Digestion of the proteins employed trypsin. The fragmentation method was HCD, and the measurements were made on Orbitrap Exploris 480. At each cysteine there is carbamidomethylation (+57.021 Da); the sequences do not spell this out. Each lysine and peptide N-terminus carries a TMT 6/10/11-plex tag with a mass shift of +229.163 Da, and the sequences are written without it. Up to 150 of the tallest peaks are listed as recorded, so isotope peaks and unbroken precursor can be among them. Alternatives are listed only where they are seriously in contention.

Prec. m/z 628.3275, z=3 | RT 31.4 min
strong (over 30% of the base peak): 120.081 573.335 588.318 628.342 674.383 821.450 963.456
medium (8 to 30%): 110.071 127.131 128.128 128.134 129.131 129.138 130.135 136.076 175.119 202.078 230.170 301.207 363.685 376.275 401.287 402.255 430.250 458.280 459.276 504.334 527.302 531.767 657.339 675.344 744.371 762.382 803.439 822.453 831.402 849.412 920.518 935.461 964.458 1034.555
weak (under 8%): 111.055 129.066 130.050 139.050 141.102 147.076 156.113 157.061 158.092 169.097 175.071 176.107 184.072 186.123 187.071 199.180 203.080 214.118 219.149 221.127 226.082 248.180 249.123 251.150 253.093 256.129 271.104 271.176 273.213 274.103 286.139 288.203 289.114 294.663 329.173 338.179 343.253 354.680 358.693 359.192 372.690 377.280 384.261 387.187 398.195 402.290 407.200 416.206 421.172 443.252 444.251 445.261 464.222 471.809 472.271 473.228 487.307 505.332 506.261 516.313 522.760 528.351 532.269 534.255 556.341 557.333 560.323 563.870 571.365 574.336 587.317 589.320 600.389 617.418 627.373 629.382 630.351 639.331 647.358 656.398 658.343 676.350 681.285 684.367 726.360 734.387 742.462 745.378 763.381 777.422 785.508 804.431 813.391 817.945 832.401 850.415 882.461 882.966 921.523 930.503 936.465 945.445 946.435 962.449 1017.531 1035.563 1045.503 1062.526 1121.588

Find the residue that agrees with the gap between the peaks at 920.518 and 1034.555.
The match is asparagine (N): gap 114.037, residue mass 114.043.

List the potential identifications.
ATGESSSNVFTGDIIR
Match confidence: 99%

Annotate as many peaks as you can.
* 175.119 = y1
* 288.203 = y2
* 401.287 = y3
* 516.313 = y4
* 573.335 = y5
* 674.383 = y6
* 821.450 = y7
* 920.518 = y8
* 1034.555 = y9
* 1121.588 = y10
* 301.207 = b1
* 402.255 = b2
* 459.276 = b3
* 588.318 = b4
* 675.344 = b5
* 762.382 = b6
* 849.412 = b7
* 963.456 = b8
* 1062.526 = b9
* 158.092 = y1-NH3
* 271.176 = y2-NH3
* 384.261 = y3-NH3
* 803.439 = y7-H2O
* 804.431 = y7-NH3
* 1017.531 = y9-NH3
* 639.331 = y12-H2O++
* 657.339 = b5-H2O
* 744.371 = b6-H2O
* 831.402 = b7-H2O
* 945.445 = b8-H2O
* 946.435 = b8-NH3
* 1045.503 = b9-NH3
* 273.213 = a1
* 560.323 = a4
* 647.358 = a5
* 734.387 = a6
* 935.461 = a8
* 147.076 = internal SS-CO
* 157.061 = internal SS-H2O
* 175.071 = internal SS
* 186.123 = internal NV-CO
* 187.071 = internal GE
* 214.118 = internal NV
* 221.127 = internal FT-CO
* 249.123 = internal FT
* 271.104 = internal SSN-H2O
* 274.103 = internal GES
* 286.139 = internal GDI
* 289.114 = internal SSN
* 387.187 = internal TGDI
* 421.172 = internal FTGD
* 120.081 = imm(F)
* 230.170 = cleaved tag
* 127.131 = reporter ion
* 128.128 = reporter ion
* 128.134 = reporter ion
* 129.131 = reporter ion
* 129.138 = reporter ion
* 130.135 = reporter ion
* 402.290 = y3 iso1
* 574.336 = y5 iso1
* 589.320 = b4 iso1
* 658.343 = b5-H2O iso1
* 676.350 = b5 iso1
* 745.378 = b6-H2O iso1
* 763.381 = b6 iso1
* 822.453 = y7 iso1
* 832.401 = b7-H2O iso1
* 850.415 = b7 iso1
* 921.523 = y8 iso1
* 936.465 = a8 iso1
* 964.458 = b8 iso1
* 1035.563 = y9 iso1

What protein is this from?
Uncharacterized protein (EU348_15510, A0A411DQB8, Chryseobacterium indologenes), residues 82 to 97.

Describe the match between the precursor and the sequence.
Against the calculated m/z of 628.3284, the error is -1.5 ppm.